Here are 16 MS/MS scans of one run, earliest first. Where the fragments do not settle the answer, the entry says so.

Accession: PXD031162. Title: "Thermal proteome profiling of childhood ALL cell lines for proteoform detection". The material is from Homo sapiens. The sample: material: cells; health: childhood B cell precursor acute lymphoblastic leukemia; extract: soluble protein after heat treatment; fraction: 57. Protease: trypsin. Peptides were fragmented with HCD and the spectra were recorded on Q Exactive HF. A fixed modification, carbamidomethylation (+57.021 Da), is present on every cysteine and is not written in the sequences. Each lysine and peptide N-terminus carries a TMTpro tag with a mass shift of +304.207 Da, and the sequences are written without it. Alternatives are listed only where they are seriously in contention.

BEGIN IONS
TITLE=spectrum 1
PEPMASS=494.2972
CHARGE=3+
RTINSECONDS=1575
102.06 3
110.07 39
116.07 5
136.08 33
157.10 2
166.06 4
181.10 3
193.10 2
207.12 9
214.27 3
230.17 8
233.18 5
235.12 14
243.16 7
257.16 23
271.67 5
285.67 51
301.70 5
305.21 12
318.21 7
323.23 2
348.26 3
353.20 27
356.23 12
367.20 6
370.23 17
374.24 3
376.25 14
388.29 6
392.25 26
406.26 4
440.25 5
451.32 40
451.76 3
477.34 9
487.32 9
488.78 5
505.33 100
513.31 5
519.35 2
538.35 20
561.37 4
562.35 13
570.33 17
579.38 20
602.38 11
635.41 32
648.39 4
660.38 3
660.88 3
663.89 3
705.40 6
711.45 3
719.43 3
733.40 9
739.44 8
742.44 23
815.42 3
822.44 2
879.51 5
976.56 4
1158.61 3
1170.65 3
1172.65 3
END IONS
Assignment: SLPHYQK
Chance of being right: 99%
Explained intensity: 55%
From protein: Matrin-3 (MATR3, P43243)
Annotation:
  505.33 b2
  451.32 y1
  110.07 H immonium
  136.08 Y immonium
  392.25 b1
  742.44 y3
  579.38 y2
  370.23 b4++
  235.12 int(PH)
  562.35 y2-NH3
  305.21 whole tag
  602.38 b3
  207.12 int(PH-CO)
  487.32 b2-H2O
  477.34 a2
  739.44 b4
  488.78 y5++
  879.51 y4
  440.25 y4++
  561.37 y2-H2O
  976.56 y5
  711.45 a4
  451.76 b5++

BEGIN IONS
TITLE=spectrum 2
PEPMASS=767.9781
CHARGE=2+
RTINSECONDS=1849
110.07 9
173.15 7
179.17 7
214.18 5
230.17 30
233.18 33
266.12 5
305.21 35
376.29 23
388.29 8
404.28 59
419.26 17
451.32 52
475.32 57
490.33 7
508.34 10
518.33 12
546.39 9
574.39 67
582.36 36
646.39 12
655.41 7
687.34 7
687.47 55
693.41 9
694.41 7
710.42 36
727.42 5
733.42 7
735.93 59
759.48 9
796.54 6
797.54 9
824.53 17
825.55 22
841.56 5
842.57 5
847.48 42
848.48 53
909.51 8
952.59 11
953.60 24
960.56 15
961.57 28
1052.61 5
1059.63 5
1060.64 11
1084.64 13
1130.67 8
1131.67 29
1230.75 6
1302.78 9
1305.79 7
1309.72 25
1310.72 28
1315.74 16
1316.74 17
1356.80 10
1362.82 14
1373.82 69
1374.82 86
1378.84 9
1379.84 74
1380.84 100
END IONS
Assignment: VAVIHQMK as its M+1 isotope
Chance of being right: 99%
Explained intensity: 47%
From protein: Elongation factor-like GTPase 1 (EFL1, Q7Z2Z2)
Annotation:
  574.39 b3
  404.28 b1
  475.32 b2
  687.47 b4
  848.48 y4 13C
  451.32 y1
  847.48 y4
  582.36 y2
  710.42 y3
  305.21 whole tag
  1131.67 y7 13C
  961.57 y5 13C
  953.60 b6 13C
  376.29 a1
  824.53 b5
  960.56 y5
  952.59 b6
  1060.64 y6 13C
  797.54 a5 13C
  546.39 a3
  110.07 H immonium
  1130.67 y7
  796.54 a5
  1059.63 y6

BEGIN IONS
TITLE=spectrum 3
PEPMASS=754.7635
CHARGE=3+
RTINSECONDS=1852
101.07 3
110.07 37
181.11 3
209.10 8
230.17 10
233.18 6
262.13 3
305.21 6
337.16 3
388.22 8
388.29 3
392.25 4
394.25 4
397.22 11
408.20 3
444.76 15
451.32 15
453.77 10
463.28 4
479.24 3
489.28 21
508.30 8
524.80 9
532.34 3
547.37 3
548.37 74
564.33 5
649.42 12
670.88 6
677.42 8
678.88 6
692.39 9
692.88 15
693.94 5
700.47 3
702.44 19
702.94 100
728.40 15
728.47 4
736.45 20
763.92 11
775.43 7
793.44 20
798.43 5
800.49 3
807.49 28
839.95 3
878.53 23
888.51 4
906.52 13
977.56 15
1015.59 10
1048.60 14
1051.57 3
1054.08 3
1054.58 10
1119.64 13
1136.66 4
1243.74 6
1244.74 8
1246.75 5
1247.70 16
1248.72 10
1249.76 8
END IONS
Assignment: SATQTIAAAQHAASTPK
Chance of being right: 99%
Explained intensity: 58%
From protein: Talin-1 (TLN1, Q9Y490)
Annotation:
  548.37 y2
  110.07 H immonium
  807.49 y5
  878.53 y6
  793.44 b5
  736.45 y4
  1247.70 b10
  977.56 b7
  692.88 b11++
  728.40 b12++
  451.32 y1
  1048.60 b8
  1119.64 b9
  906.52 b6
  649.42 y3
  763.92 b13++
  1015.59 y7
  692.39 b4
  508.30 y7++
  209.10 int(HA)
  775.43 b5-H2O
  305.21 whole tag
  678.88 y11++
  564.33 b3
  798.43 b14-H2O++
  888.51 b6-H2O
  392.25 b1
  463.28 b2
  101.07 Q immonium
  337.16 int(AQH)
  181.11 int(HA-CO)
  408.20 int(AAQH)

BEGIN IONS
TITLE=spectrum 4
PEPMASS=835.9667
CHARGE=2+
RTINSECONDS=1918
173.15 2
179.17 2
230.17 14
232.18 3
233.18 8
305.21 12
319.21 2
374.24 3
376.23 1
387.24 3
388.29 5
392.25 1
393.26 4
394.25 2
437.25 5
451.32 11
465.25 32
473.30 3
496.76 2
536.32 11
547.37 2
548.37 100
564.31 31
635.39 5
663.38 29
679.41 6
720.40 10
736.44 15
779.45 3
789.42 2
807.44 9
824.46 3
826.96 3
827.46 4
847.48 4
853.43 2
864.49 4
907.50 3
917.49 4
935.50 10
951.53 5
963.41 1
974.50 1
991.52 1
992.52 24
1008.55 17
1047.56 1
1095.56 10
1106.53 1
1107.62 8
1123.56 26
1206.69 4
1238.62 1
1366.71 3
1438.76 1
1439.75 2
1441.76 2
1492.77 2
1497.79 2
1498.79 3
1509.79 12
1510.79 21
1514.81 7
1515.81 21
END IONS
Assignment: CVVGSQGMPK
Chance of being right: 99%
Explained intensity: 74%
From protein: T-complex protein 1 subunit alpha (TCP1, P17987)
Annotation:
  548.37 y2
  465.25 b1
  564.31 b2
  663.38 b3
  1123.56 b8
  992.52 b7
  1008.55 y7
  736.44 y4
  305.21 whole tag
  536.32 a2
  451.32 y1
  935.50 b6
  1095.56 a8
  720.40 b4
  807.44 b5
  1107.62 y8
  679.41 y3
  635.39 a3
  437.25 a1
  951.53 y6
  864.49 y5
  847.48 y5-NH3
  827.46 parent-NH3++
  917.49 b6-H2O
  1206.69 y9
  826.96 parent-H2O++
  907.50 a6
  779.45 a5
  789.42 b5-H2O
  991.52 y7-NH3
  1106.53 b8-NH3
  974.50 b7-H2O

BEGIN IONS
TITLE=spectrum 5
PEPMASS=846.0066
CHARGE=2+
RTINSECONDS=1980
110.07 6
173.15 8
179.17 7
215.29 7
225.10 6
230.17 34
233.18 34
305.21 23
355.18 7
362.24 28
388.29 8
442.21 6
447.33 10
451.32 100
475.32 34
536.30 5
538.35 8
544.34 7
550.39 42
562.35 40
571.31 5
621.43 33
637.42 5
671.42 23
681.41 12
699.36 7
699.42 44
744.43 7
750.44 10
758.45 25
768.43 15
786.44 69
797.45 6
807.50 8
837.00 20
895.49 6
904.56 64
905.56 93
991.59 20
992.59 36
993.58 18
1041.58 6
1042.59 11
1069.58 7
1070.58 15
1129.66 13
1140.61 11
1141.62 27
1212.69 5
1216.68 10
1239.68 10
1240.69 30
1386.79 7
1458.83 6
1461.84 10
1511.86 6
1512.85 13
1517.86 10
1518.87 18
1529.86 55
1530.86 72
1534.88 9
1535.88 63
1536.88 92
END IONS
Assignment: GLSHSPWAVK as its M+1 isotope
Chance of being right: 99%
Explained intensity: 59%
From protein: Lymphokine-activated killer T-cell-originated protein kinase (PBK, Q96KB5)
Annotation:
  451.32 y1
  905.56 y5 13C
  786.44 b5
  904.56 y5
  699.42 b4
  550.39 y2
  562.35 b3
  992.59 y6 13C
  475.32 b2
  621.43 y3
  1240.69 b9 13C
  362.24 b1
  1141.62 b8 13C
  758.45 a5
  305.21 whole tag
  671.42 a4
  991.59 y6
  768.43 b5-H2O
  1070.58 b7 13C
  681.41 b4-H2O
  1042.59 a7 13C
  1140.61 b8
  1239.68 b9
  447.33 a2
  807.50 y4
  544.34 b3-H2O
  1069.58 b7
  355.18 int(PWA)
  442.21 int(SPWA)
  1041.58 a7
  110.07 H immonium

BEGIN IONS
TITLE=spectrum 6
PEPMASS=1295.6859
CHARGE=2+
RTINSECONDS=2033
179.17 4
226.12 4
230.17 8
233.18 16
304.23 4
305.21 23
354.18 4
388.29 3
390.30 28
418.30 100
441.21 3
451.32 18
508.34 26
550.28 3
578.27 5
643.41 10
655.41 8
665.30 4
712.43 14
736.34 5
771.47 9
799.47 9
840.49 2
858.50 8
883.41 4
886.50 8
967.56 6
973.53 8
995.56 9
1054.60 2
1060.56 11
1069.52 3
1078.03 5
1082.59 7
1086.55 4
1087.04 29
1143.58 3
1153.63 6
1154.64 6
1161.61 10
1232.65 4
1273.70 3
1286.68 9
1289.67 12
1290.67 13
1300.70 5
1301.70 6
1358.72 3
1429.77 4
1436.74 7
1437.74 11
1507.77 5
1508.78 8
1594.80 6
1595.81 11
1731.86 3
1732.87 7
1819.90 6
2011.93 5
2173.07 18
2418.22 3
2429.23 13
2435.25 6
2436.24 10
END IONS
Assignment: LPQQSHSAFGATSSSSGFGK as its M+1 isotope
Chance of being right: 99%
Explained intensity: 79%
From protein: ATP-dependent RNA helicase DDX42 (DDX42, Q86XP3)
Annotation:
  418.30 b1
  1087.04 y19++ 13C
  390.30 a1
  508.34 y2
  305.21 whole tag
  451.32 y1
  712.43 y4
  1290.67 y11 13C
  1289.67 y11
  1437.74 y12 13C
  1595.81 y14 13C
  1060.56 y8
  1161.61 y9
  643.41 b3
  799.47 y5
  771.47 b4
  995.56 b6
  1508.78 y13 13C
  886.50 y6
  973.53 y7
  858.50 b5
  655.41 y3
  1436.74 y12
  1082.59 b7
  1732.87 y15 13C
  967.56 a6
  1154.64 b8 13C
  1301.70 b9 13C
  1594.80 y14
  1153.63 b8
  1300.70 b9
  1078.03 y19-NH3++
  1507.77 y13
  578.27 int(PQQSH)
  665.30 int(PQQSHS)
  1232.65 y10
  226.12 int(PQ)
  1086.55 y19++
  354.18 int(PQQ)
  441.21 int(PQQS)
  1731.86 y15
  1054.60 a7
  840.49 b5-H2O

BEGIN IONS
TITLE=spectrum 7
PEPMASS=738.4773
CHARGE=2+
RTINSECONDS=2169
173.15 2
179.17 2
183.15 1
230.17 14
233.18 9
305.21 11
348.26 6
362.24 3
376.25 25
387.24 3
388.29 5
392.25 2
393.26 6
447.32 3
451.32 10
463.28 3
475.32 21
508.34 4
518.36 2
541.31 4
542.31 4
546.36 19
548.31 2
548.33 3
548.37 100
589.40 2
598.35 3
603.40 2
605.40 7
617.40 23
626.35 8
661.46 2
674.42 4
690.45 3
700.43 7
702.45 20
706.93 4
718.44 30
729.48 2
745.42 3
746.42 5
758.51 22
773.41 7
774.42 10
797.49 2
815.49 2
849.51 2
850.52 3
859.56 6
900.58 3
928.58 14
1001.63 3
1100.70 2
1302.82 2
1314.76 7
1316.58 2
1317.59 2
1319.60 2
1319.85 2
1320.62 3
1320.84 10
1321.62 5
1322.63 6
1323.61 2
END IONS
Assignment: AVAATPIPK
Chance of being right: 99%
Explained intensity: 63%
From protein: Dipeptidyl peptidase 1 (CTSC, P53634)
Annotation:
  548.37 y2
  718.44 b5
  376.25 b1
  617.40 b4
  758.51 y4
  475.32 b2
  546.36 b3
  928.58 b7
  305.21 whole tag
  451.32 y1
  700.43 b5-H2O
  348.26 a1
  859.56 y5
  1001.63 y7
  447.32 a2
  690.45 a5
  900.58 a7
  589.40 a4
  797.49 b6-H2O
  661.46 y3
  815.49 b6
  729.48 parent-H2O++
  518.36 a3
  1100.70 y8

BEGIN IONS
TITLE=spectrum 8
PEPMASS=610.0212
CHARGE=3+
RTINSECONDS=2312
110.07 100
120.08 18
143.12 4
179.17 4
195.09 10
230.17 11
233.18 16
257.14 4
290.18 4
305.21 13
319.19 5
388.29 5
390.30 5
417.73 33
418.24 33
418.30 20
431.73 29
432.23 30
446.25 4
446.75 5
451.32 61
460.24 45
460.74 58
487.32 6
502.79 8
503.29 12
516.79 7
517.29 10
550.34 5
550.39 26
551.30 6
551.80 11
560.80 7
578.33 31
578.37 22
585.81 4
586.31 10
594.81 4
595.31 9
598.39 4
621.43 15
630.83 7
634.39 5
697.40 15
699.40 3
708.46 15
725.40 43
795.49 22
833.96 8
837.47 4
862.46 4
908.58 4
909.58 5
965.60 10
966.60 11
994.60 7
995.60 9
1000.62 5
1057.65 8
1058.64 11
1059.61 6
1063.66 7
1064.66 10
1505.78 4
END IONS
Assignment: LCFHGLSSAVK as its M+1 isotope
Chance of being right: 99%
Explained intensity: 68%
From protein: Negative elongation factor A (NELFA, Q9H3P2)
Annotation:
  110.07 H immonium
  451.32 y1
  460.74 b5++ 13C
  460.24 b5++
  725.40 b3
  578.33 b2
  432.23 b4++ 13C
  431.73 b4++
  550.39 y2
  795.49 y5
  418.30 b1
  120.08 F immonium
  708.46 y4
  621.43 y3
  697.40 a3
  305.21 whole tag
  551.80 b7-H2O++ 13C
  966.60 y7 13C
  517.29 b6++ 13C
  195.09 int(HG)
  965.60 y7
  595.31 b8-H2O++ 13C
  516.79 b6++
  551.30 b7-H2O++
  390.30 a1
  909.58 y6 13C
  550.34 a2
  908.58 y6
  862.46 b4
  594.81 b8-H2O++

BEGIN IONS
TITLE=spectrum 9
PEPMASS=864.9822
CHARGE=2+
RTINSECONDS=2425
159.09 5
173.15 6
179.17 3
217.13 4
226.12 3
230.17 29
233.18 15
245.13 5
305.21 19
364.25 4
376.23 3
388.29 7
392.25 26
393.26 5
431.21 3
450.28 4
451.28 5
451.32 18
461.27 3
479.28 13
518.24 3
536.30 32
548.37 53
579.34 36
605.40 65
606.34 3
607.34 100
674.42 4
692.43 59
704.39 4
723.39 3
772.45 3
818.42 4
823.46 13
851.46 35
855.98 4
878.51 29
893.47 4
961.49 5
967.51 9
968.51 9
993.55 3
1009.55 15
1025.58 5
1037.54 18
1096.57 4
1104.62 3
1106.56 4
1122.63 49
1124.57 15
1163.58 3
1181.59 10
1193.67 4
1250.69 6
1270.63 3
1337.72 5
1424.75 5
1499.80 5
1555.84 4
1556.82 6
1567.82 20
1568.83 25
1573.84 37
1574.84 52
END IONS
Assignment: SSGAPFWSGPK
Chance of being right: 99%
Explained intensity: 72%
From protein: Ubiquitin-like modifier-activating enzyme 1 (UBA1, P22314)
Annotation:
  607.34 b4
  605.40 y3
  692.43 y4
  548.37 y2
  1122.63 y7
  579.34 a4
  851.46 b6
  536.30 b3
  878.51 y5
  392.25 b1
  305.21 whole tag
  451.32 y1
  1037.54 b7
  1124.57 b8
  1009.55 a7
  823.46 a6
  479.28 b2
  1181.59 b9
  1250.69 y9
  1025.58 y6
  159.09 W immonium
  451.28 a2
  1337.72 y10
  245.13 int(PF)
  855.98 parent-H2O++
  704.39 b5
  1096.57 a8
  217.13 int(PF-CO)
  364.25 a1
  1106.56 b8-H2O
  674.42 y4-H2O
  1193.67 y8
  1104.62 y7-H2O
  1163.58 b9-H2O
  226.12 int(GAP)
  431.21 int(PFW)
  461.27 b2-H2O
  518.24 int(PFWS)

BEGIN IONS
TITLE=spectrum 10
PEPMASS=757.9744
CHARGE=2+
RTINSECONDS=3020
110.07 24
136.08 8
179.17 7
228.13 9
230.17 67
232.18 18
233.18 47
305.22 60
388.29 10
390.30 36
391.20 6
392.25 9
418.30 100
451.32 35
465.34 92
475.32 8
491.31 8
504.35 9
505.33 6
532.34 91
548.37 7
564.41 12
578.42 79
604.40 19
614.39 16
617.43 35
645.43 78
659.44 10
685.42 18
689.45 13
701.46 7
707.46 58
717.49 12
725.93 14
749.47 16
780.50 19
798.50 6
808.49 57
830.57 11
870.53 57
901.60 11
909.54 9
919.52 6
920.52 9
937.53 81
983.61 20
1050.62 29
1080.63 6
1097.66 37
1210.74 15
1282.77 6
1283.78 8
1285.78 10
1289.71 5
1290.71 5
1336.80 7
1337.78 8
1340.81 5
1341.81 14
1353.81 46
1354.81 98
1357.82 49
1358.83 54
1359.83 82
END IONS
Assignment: none found

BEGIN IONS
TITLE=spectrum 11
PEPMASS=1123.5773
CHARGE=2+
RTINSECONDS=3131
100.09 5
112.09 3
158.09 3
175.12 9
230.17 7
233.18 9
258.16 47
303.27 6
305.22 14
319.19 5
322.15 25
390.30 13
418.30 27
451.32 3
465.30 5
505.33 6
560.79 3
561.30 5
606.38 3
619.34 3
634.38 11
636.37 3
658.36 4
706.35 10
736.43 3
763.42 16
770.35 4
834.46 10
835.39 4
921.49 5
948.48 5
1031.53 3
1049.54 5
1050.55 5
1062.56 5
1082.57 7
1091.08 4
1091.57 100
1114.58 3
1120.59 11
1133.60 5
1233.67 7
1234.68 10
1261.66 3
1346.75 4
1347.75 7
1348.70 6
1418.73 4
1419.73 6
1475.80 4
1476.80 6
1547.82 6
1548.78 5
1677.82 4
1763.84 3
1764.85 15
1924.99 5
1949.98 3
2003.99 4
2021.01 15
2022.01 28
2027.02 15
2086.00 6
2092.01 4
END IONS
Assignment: LSEEASQALIEAYVDM(+15.99)R as its M+1 isotope
Chance of being right: 99%
Explained intensity: 69%
From protein: DNA replication licensing factor MCM4 (MCM4, P33991)
Annotation:
  1091.57 parent-CH4SO++ 13C
  258.16 y2-CH4SO
  418.30 b1
  322.15 y2
  763.42 b4
  1764.85 y16-CH4SO 13C
  305.22 whole tag
  390.30 a1
  1120.59 b8
  634.38 b3
  706.35 y12++
  1234.68 b9 13C
  834.46 b5
  175.12 y1
  1347.75 b10 13C
  1233.67 b9
  505.33 b2
  1419.73 y13-CH4SO 13C
  1476.80 b11 13C
  1050.55 b7 13C
  1049.54 b7
  948.48 y8-CH4SO
  921.49 b6
  1475.80 b11
  1418.73 y13-CH4SO
  1091.08 parent-CH4SO++
  835.39 y7-CH4SO
  770.35 y6
  1346.75 b10
  1763.84 y16-CH4SO
  1031.53 b7-H2O
  606.38 a3
  158.09 y1-NH3
  112.09 R-NH3 immonium

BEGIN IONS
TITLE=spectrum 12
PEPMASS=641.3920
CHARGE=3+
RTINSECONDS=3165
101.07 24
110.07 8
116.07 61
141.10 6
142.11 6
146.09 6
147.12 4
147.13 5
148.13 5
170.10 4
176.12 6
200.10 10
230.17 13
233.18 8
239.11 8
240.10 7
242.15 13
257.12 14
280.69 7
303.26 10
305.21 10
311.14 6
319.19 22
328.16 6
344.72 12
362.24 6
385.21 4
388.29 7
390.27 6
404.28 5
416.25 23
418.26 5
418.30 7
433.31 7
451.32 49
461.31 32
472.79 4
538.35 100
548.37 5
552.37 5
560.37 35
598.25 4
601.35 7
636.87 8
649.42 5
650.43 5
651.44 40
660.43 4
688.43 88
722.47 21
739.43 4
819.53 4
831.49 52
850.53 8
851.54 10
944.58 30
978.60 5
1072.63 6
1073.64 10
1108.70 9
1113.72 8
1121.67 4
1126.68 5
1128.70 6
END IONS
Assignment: GVVQE(+14.02)LQQAISK
Chance of being right: 90%
Explained intensity: 61%
From protein: Elongation factor 1-delta (EEF1D, P29692)
Annotation:
  538.35 y2
  688.43 b4
  831.49 b5
  451.32 y1
  651.44 y3
  560.37 b3
  461.31 b2
  944.58 b6
  101.07 Q immonium
  722.47 y4
  257.12 int(QQ)
  242.15 int(LQ)
  305.21 whole tag
  200.10 int(QA)
  850.53 y5
  433.31 a2
  362.24 b1
  1072.63 b7
  328.16 int(QQA)
  978.60 y6
  660.43 a4
  385.21 int(QE(+14.02)L)

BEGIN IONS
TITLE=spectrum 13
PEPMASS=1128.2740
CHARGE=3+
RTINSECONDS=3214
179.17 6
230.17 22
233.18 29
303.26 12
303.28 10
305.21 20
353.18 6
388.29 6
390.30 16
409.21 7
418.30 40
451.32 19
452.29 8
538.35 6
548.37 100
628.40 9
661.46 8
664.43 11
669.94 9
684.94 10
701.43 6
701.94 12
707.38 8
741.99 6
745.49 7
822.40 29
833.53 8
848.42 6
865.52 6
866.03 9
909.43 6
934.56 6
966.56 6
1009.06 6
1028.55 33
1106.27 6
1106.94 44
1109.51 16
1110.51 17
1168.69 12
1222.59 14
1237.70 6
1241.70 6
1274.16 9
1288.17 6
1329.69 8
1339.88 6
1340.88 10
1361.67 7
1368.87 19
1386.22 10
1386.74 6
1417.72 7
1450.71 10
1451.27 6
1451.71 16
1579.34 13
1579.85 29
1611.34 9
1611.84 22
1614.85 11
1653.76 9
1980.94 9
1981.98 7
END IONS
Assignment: ICEDSAEILDSDVLDRPLNIM(+15.99)IPK as its M+2 isotope
Chance of being right: 85%
Explained intensity: 39%
From protein: Transportin-1 (TNPO1, Q92973)
Annotation:
  548.37 y2
  418.30 b1
  822.40 b4
  305.21 whole tag
  451.32 y1
  1110.51 b7 13C
  1451.71 b10 13C
  1109.51 b7
  390.30 a1
  1222.59 b8
  1450.71 b10
  661.46 y3
  707.38 b3
  909.43 b5
  1106.27 parent-CH4SO+++
  701.43 y9++

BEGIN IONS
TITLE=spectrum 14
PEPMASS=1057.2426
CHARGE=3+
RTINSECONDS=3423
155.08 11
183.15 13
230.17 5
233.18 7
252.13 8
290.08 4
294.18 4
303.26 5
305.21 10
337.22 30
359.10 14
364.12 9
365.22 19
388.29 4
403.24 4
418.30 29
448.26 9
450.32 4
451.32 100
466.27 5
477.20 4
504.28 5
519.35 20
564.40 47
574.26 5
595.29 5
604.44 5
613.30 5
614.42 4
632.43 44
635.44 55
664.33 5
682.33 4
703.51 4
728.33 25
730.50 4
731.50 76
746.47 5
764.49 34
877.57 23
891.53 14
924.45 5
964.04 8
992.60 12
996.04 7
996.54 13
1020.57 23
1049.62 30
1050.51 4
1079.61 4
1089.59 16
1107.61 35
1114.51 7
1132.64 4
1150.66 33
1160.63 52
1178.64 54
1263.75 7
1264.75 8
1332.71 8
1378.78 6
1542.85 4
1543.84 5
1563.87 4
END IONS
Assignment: LTLVCESAPGPITM(+15.99)DLTGDLEALK as its M+1 isotope
Chance of being right: 99%
Explained intensity: 83%
From protein: Rho GDP-dissociation inhibitor 2 (ARHGDIB, P52566)
Annotation:
  451.32 y1
  731.50 b4
  635.44 y3
  1178.64 b8
  1160.63 b8-H2O
  564.40 y2
  632.43 b3
  1107.61 b7
  764.49 y4
  1150.66 y8
  1049.62 y7
  418.30 b1
  1020.57 b6
  877.57 y5
  519.35 b2
  365.22 int(PGPI)
  1089.59 b7-H2O
  891.53 b5
  996.54 y16++ 13C
  992.60 y6
  155.08 int(PG)
  305.21 whole tag
  364.12 int(TM(+15.99)D)
  252.13 int(PGP)
  1264.75 y9 13C
  964.04 y16-CH4SO++
  1332.71 b10
  996.04 y16++
  1263.75 y9
  1378.78 y10
  574.26 int(PITM(+15.99)D)
  466.27 int(PGPIT)
  746.47 y4-H2O
  604.44 a3
  613.30 int(PGPITM(+15.99))
  290.08 int(CE)
  477.20 int(ITM(+15.99)D)
  614.42 b3-H2O
  703.51 a4
  1079.61 a7
  1542.85 b12

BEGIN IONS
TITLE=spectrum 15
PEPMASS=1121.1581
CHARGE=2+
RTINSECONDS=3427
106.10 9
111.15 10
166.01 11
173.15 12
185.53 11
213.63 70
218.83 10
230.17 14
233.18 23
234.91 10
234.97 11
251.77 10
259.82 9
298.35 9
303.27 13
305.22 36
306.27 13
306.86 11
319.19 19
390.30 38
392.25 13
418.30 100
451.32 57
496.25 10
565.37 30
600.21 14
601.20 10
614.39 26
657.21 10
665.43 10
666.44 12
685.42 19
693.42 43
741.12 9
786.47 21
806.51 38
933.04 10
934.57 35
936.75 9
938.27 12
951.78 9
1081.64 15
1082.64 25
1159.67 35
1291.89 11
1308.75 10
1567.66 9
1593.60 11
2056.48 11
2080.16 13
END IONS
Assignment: IFQIQFPLYTAYK as its M+1 isotope
Chance of being right: 99%
Explained intensity: 54%
From protein: Ubiquitin carboxyl-terminal hydrolase 34 (USP34, Q70CQ2)
Annotation:
  418.30 b1
  451.32 y1
  693.42 b3
  806.51 b4
  390.30 a1
  305.22 whole tag
  934.57 b5
  1159.67 y7
  565.37 b2
  614.39 y2
  1082.64 b6 13C
  786.47 y4
  685.42 y3
  1081.64 b6
  665.43 a3

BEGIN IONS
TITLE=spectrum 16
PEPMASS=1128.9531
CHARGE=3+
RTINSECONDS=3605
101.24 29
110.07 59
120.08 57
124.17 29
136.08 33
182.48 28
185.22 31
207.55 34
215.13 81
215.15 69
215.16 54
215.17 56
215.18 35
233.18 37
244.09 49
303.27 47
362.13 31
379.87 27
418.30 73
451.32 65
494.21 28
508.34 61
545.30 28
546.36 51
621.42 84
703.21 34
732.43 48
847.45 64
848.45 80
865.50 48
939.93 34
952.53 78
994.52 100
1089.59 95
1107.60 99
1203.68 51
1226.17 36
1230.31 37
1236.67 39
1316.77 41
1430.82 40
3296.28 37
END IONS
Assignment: LQADDFLQDYTLLINILHSEDLGK as its M+2 isotope
Chance of being right: 75%
Could also be: LQADDFLQDYTLLIN(+0.98)ILHSEDLGK as its M+1 isotope - 15%
Either deamidation, or the instrument picked a heavier isotope.
From protein: SUMO-activating enzyme subunit 2 (UBA2, Q9UBT2)
Annotation, taking the likeliest candidate:
  994.52 b6
  1107.60 b7
  1089.59 y7
  621.42 y3
  848.45 b5 13C
  952.53 y6
  418.30 b1
  451.32 y1
  847.45 b5
  508.34 y2
  110.07 H immonium
  120.08 F immonium
  546.36 b2
  244.09 int(QD)
  732.43 b4
  865.50 y5
  136.08 Y immonium
  545.30 y7++